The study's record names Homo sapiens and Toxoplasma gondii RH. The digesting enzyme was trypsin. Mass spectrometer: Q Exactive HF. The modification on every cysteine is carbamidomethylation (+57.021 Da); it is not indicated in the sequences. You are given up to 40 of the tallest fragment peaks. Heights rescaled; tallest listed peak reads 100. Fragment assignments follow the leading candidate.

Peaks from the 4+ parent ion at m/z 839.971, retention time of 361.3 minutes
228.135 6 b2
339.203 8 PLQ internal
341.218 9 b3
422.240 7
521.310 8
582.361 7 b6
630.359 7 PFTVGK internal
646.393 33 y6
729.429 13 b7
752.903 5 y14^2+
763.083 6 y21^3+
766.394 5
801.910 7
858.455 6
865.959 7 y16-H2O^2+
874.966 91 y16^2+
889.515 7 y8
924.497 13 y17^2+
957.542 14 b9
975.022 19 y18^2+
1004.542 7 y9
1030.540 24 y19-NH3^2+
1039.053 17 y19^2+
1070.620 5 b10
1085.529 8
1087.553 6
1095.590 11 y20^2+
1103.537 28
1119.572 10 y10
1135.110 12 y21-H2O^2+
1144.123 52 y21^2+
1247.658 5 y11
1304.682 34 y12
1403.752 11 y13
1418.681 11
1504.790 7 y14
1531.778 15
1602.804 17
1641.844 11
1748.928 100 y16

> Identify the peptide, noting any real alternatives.
VQLVAAFLDLPLQTVPFTVGKDDKDPAFLAK 99%